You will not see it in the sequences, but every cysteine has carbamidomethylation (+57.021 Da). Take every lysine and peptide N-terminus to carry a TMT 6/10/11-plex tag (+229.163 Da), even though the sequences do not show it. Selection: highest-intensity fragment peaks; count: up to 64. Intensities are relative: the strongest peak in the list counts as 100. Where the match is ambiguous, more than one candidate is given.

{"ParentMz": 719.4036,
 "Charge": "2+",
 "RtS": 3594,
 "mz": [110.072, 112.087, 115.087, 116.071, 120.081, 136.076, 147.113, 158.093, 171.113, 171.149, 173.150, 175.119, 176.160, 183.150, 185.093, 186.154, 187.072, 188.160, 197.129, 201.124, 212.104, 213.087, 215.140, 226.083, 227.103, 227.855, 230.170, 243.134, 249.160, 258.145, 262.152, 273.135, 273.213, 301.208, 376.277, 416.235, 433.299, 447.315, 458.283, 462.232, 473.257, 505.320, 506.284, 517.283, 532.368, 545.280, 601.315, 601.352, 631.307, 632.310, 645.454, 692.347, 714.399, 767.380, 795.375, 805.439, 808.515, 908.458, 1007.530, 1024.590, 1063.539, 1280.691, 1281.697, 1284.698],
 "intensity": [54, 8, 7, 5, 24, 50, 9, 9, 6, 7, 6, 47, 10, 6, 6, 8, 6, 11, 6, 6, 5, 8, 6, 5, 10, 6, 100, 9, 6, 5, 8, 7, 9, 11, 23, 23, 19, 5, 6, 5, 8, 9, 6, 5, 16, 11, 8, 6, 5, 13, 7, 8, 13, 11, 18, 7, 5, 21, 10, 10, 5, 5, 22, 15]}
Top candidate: FEGEIQEK (confidence 90%)
Formula: C59[13C]8H106N12[15N]2O20 | Theoretical neutral mass: 1436.7917 Da | Precursor mass error: +0.7 ppm | Matched intensity: 22% | Backbone bonds with an ion: 5 of 7 | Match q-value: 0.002 | Order not fixed by the main ion series: F1-E2, G3-E4
Assigned peaks: 376.277 [y1] | 505.320 [y2] | 506.284 [b2] | 692.347 [b4] | 805.439 [b5] | 120.081 [imm F] | 230.170 [cleaved tag]

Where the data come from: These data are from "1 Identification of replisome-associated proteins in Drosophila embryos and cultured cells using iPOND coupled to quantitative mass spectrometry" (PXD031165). Sample from Drosophila melanogaster. The sample: extract: iPOND streptavidin pull-down of EdU-labelled nascent chromatin; multiplexed conditions: EdU pulse and thymidine chase replicates. Proteins were cut into peptides with trypsin. Frag. method: HCD.